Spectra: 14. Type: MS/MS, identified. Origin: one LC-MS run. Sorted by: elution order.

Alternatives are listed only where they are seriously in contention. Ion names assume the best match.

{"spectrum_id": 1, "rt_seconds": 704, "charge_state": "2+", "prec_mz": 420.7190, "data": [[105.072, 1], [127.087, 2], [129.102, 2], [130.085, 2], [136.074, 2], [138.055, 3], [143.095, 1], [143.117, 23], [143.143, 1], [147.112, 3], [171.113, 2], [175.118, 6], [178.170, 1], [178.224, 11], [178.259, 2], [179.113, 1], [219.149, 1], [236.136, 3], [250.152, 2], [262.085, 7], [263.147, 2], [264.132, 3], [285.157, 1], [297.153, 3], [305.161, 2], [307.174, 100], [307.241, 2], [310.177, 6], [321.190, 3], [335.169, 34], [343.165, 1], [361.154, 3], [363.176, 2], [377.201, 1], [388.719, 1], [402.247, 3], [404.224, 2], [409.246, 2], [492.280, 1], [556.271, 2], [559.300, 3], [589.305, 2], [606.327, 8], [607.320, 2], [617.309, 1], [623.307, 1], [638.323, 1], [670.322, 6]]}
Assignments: 147.112 y1 +K; 310.177 y2 +Y; 409.246 y3 +V; 556.271 y4 +M[Oxidation]; 670.322 y5 +N; 171.113 b2 +GI; 285.157 b3 +N; 129.102 y1-18; 130.085 y1-17; 492.280 y4-64; 606.327 y5-64; 143.117 a2; 388.719 prec-64(2+); 136.074 imm(Y)
Peptide: GINM[Oxidation]VYK (0.99)

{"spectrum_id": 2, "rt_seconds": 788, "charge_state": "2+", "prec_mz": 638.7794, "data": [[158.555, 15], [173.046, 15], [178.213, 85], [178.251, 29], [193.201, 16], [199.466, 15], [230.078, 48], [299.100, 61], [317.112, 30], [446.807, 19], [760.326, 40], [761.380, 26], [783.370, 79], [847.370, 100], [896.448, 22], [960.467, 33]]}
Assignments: 760.326 y6; 847.370 y7 +S; 230.078 b2 +DN; 317.112 b3 +S; 896.448 y8-64; 299.100 b3-18
Peptide: DNSLSTYM[Oxidation]SSR (0.90)

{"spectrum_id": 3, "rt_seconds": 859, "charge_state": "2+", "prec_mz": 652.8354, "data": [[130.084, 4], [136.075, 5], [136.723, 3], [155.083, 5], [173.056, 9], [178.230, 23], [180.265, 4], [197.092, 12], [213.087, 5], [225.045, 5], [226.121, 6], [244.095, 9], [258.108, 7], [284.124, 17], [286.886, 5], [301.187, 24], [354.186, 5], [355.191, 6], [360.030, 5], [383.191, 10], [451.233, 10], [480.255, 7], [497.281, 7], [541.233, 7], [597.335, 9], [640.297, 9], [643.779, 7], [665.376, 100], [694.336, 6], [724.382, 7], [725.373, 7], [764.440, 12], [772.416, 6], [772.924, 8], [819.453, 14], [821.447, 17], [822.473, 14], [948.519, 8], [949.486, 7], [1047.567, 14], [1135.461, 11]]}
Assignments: 497.281 y4; 665.376 y6 +PA; 764.440 y7 +V; 1047.567 y10 +PDA; 258.108 b3 +AAD; 541.233 b6 +PDA; 640.297 b7 +V; 480.255 y4-17; 284.124 internal-ADP; 383.191 internal-PDAV
Peptide: AADPDAVPAPPQR (0.90)

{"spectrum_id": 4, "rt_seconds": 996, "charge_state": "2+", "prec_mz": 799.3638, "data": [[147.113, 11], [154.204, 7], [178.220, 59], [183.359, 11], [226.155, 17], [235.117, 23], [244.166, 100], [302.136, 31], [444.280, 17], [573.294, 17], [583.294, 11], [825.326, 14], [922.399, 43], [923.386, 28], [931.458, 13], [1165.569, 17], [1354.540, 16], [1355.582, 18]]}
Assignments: 147.113 y1 +K; 244.166 y2 +P; 1165.569 y11; 302.136 b3 +SDV; 1354.540 b13; 226.155 y2-18
Peptide: SDVMPHVEGDATDPK (0.90)

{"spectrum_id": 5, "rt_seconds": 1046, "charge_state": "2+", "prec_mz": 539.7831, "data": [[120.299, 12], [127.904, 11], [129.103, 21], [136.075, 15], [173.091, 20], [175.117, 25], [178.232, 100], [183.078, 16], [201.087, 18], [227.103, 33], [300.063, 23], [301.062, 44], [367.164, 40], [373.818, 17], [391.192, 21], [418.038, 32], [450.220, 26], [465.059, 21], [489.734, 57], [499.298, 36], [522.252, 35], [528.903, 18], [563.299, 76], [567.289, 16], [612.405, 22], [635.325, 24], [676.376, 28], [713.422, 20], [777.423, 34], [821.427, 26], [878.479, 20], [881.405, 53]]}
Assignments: 175.117 y1 +R; 450.220 y3 +M[Oxidation]Q; 563.299 y4 +L; 676.376 y5 +I; 777.423 y6 +T; 878.479 y7 +T; 201.087 b2 +EA; 499.298 y4-64; 183.078 b2-18; 173.091 a2
Peptide: EATTILM[Oxidation]QR (0.99)

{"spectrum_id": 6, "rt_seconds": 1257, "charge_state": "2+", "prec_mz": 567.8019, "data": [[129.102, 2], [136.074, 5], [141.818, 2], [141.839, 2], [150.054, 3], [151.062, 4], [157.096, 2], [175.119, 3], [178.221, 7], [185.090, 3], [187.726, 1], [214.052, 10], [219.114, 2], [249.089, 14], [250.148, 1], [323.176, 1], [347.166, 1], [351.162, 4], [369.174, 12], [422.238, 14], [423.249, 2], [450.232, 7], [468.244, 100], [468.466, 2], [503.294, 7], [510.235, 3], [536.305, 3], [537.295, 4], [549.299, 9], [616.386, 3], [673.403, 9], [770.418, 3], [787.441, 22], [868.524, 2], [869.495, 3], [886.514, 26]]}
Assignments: 175.119 y1 +R; 503.294 y4 +TLN; 616.386 y5 +I; 673.403 y6 +G; 787.441 y7 +N; 886.514 y8 +V; 249.089 b2 +TM[Oxidation]; 770.418 y7-17; 869.495 y8-17
Peptide: TM[Oxidation]VNGITLNR (0.99)

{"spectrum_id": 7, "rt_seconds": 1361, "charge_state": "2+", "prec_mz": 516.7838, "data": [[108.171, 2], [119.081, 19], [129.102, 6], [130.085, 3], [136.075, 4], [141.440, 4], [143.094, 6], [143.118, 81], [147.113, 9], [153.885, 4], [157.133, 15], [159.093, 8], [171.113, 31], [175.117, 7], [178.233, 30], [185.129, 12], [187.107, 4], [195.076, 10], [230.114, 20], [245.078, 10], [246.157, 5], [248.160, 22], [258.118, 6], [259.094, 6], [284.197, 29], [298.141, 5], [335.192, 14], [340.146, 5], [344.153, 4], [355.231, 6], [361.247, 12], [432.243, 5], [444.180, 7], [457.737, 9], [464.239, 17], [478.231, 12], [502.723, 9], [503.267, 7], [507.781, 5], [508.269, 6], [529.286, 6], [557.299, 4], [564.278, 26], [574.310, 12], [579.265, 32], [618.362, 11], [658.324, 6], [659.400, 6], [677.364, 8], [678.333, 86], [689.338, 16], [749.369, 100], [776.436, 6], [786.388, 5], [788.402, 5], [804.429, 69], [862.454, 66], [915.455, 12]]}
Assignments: 147.113 y1 +K; 248.160 y2 +T; 335.192 y3 +S; 464.239 y4 +E; 579.265 y5 +D; 678.333 y6 +V; 749.369 y7 +A; 862.454 y8 +L; 171.113 b2 +GI; 284.197 b3 +L; 355.231 b4 +A; 129.102 y1-18; 130.085 y1-17; 143.118 a2; 507.781 prec-18(2+); 508.269 prec-17(2+); 157.133 internal-LA-28; 185.129 internal-LA; 245.078 internal-DE
Peptide: GILAVDESTK (0.99)

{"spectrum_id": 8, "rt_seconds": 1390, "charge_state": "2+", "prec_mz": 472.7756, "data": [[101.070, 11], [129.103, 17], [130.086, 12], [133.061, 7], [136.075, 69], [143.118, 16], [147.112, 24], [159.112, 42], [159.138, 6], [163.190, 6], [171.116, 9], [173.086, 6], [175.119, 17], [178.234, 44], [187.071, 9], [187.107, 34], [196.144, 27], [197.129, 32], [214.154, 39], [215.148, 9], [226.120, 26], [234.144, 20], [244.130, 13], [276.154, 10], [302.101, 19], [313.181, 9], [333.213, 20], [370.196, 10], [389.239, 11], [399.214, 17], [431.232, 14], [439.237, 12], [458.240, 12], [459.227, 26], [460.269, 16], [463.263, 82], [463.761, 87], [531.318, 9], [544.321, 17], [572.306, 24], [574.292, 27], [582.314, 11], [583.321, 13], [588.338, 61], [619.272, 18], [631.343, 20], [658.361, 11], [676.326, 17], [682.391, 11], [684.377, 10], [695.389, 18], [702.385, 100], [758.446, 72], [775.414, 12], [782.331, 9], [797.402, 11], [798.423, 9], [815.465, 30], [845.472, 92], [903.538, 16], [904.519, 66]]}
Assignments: 147.112 y1 +K; 276.154 y2 +E; 389.239 y3 +L; 460.269 y4 +A; 531.318 y5 +A; 588.338 y6 +G; 758.446 y8 +GL; 845.472 y9 +S; 187.107 b2 +VS; 244.130 b3 +G; 798.423 b9; 129.103 y1-18; 130.086 y1-17; 226.120 b3-18; 159.112 a2; 463.761 prec-18(2+)
Peptide: VSGLGAALEK (0.99)

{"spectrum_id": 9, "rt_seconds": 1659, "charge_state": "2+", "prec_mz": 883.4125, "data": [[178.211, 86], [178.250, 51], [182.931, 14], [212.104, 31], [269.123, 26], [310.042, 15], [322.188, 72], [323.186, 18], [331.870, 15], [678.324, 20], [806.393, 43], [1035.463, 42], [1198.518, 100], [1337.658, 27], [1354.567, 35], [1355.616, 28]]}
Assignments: 322.188 y2 +FR; 678.324 y6; 806.393 y7 +Q; 1035.463 y9 +ND; 1198.518 y10 +Y; 212.104 internal-PN
Peptide: LSPNGVYNDQGSPDFR (0.90)

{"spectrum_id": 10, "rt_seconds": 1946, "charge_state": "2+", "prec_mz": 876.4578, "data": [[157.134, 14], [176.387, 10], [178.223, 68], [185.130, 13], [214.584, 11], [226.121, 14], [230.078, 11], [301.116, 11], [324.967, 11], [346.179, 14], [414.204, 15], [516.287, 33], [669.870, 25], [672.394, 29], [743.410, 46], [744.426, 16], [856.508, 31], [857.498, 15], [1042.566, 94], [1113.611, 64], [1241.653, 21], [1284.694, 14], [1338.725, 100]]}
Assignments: 346.179 y3 +NGR; 516.287 y5 +GL; 672.394 y7 +GV; 743.410 y8 +A; 856.508 y9 +L; 1042.566 y11 +GE; 1113.611 y12 +A; 1241.653 y13 +Q; 1338.725 y14 +P; 669.870 y14(2+); 185.130 b2 +LA; 414.204 b4 +ND; 157.134 a2; 226.121 internal-PQ; 230.078 internal-ND; 301.116 internal-AND
Peptide: LANDPQAGELAGVGLNGR (0.99)

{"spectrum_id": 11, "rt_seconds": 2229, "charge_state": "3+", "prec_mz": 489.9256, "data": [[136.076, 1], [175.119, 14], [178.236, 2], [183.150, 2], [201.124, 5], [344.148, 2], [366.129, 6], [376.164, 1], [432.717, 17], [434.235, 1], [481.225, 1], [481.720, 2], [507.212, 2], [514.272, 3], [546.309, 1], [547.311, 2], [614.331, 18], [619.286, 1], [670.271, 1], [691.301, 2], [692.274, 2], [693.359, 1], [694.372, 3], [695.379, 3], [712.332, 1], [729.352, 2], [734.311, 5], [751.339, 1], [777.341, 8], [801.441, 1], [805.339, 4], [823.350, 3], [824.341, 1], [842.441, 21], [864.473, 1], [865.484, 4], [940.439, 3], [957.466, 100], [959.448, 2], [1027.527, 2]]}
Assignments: 175.119 y1 +R; 801.441 y6; 1027.527 y8 +PE; 514.272 y8(2+)
Peptide: ETPIPEQFLTHR (0.90)

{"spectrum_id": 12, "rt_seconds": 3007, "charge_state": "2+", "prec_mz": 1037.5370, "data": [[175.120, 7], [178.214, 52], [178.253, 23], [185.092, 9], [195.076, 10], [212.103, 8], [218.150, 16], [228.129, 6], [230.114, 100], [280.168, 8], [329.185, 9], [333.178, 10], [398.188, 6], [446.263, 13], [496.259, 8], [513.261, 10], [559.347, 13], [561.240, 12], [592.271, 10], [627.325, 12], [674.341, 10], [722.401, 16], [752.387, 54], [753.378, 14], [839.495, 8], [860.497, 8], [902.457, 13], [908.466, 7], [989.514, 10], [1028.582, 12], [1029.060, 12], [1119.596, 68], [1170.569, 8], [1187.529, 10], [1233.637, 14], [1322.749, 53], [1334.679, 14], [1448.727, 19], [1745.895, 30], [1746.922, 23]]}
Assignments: 218.150 y2 +AK; 333.178 y3 +D; 446.263 y4 +I; 559.347 y5 +I; 722.401 y6 +Y; 1119.596 y9 +PNW; 1233.637 y10 +N; 1334.679 y11 +T; 1448.727 y12 +N; 1745.895 y15 +PSL; 230.114 b2 +TQ; 329.185 b3 +V; 513.261 b5 +PS; 212.103 b2-18; 185.092 internal-PS
Peptide: TQVPSLNTNPNWYIIDAK (0.99)

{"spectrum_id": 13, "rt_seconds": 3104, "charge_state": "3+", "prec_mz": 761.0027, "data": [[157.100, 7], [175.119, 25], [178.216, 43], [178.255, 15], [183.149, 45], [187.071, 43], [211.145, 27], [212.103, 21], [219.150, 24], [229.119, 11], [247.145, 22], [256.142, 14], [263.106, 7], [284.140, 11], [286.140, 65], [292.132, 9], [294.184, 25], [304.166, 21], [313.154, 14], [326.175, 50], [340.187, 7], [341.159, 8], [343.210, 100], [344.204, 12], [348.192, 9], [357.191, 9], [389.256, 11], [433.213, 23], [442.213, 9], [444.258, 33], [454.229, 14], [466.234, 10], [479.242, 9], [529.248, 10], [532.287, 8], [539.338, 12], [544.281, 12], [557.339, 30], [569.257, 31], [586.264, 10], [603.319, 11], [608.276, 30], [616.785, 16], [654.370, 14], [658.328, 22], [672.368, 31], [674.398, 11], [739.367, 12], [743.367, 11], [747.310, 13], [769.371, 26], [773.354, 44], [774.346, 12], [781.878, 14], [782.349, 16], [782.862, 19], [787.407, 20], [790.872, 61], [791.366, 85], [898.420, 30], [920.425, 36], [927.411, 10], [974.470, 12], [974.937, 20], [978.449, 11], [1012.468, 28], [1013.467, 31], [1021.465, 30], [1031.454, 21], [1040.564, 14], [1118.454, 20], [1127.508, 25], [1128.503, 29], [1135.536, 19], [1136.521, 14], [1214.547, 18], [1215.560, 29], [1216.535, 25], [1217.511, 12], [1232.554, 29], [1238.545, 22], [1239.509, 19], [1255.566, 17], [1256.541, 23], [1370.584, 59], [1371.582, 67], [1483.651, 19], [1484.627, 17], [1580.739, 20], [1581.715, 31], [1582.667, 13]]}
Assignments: 294.184 y2 +FK; 544.281 y4 +SY; 658.328 y5 +N; 773.354 y6 +D; 920.425 y7 +F; 1021.465 y8 +T; 1135.536 y9 +N; 1232.554 y10 +P; 616.785 y10(2+); 292.132 b3 +SGF; 747.310 b7; 1214.547 y10-18; 1215.560 y10-17; 608.276 y10-17(2+); 1128.503 b11-18
Peptide: SGFDGPWTSNPNTFDNSYFK (0.90)

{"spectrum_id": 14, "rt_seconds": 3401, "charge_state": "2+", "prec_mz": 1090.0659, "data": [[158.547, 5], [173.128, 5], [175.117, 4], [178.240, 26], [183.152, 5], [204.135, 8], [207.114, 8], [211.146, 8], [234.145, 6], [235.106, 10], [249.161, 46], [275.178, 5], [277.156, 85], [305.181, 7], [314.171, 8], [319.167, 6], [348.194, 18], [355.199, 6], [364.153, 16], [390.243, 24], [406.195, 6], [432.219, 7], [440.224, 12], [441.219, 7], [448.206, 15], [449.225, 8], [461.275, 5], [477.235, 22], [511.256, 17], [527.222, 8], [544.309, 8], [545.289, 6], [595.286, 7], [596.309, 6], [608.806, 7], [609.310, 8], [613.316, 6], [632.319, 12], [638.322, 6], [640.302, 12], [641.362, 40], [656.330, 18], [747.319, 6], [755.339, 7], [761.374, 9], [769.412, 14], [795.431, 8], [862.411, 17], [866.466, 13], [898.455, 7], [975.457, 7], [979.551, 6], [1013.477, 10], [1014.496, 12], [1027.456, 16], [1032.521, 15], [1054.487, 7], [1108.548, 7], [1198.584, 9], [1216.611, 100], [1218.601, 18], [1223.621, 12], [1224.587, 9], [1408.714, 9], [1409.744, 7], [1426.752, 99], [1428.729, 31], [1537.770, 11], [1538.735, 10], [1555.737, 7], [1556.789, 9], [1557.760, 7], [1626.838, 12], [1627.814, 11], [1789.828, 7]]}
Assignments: 204.135 y2 +GK; 319.167 y3 +D; 448.206 y4 +E; 632.319 y6 +AI; 761.374 y7 +E; 862.411 y8 +T; 1032.521 y10 +GL; 1216.611 y12 +PS; 608.806 y12(2+); 1426.752 y14 +PL; 1626.838 y16 +AE; 277.156 b2 +IY; 390.243 b3 +L; 1014.496 y10-18; 1198.584 y12-18; 1408.714 y14-18; 1537.770 y15-18; 1538.735 y15-17; 249.161 a2; 211.146 internal-PL; 314.171 internal-EAI; 348.194 internal-LYA; 355.199 internal-LPSG; 364.153 internal-YAE; 477.235 internal-LYAE; 511.256 internal-YLYA; 609.310 y12(2+) 13C
Peptide: IYLYAEPLPSGLTEAIEDGK (0.99)

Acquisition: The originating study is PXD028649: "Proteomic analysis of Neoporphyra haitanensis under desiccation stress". Biological source: Pyropia haitanensis. Freeze-dried thalli lysed in SDT buffer, acetone-precipitated, trypsin-digested, desalted; peptides fractionated and analysed by nano-LC (Easy-nLC 1200, PepMap C18) MS/MS on an Orbitrap Fusion Lumos; label-free quantification. Sample details: material: thalli; treatment: hydrated (control). Enzyme used for proteolysis: trypsin. Fragment spectra were generated by HCD and measured on Orbitrap Fusion Lumos.